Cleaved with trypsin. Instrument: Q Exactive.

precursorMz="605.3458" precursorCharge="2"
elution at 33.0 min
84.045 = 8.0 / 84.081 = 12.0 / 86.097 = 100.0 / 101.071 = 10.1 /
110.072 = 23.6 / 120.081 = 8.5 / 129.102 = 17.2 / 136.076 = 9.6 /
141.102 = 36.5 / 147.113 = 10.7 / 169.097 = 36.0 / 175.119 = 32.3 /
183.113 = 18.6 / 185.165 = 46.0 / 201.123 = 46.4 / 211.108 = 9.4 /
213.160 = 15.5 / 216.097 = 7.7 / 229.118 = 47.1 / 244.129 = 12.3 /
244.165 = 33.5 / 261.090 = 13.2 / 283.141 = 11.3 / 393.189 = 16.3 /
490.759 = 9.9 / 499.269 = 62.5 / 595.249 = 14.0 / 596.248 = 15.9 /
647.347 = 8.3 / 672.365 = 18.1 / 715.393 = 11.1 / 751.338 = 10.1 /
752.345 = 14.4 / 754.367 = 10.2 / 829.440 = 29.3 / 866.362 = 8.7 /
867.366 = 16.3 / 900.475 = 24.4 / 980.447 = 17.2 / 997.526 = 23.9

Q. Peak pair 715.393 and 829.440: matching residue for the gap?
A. The distance between the peaks is 114.047, which fits the residue mass of asparagine (N), 114.043.

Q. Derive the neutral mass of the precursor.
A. 1208.677 Da, which is the difference m/z − 1.00728 multiplied by 2.

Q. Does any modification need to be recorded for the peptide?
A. None to report.

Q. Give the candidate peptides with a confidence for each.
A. LVPANTELQPK
Estimated probability: 0.99
Not ruled out: none close

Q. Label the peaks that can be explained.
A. 147.113 [y1]; 244.165 [y2]; 715.393 [y6]; 829.440 [y7]; 900.475 [y8]; 997.526 [y9]; 499.269 [y9^2]; 213.160 [b2]; 129.102 [y1-H2O]; 490.759 [y9-NH3^2]; 185.165 [a2]; 141.102 [int. PA-CO]; 169.097 [int. PA]; 216.097 [int. NT]; 283.141 [int. PAN]; 84.045 [imm(E-H2O)]; 84.081 [imm(K-NH3)]; 86.097 [imm(L/I)]; 101.071 [imm(Q)]

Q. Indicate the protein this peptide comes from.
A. Uncharacterized protein (MXAN_2499, Q1D9F5), residues 137 to 147.

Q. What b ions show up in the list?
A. b2.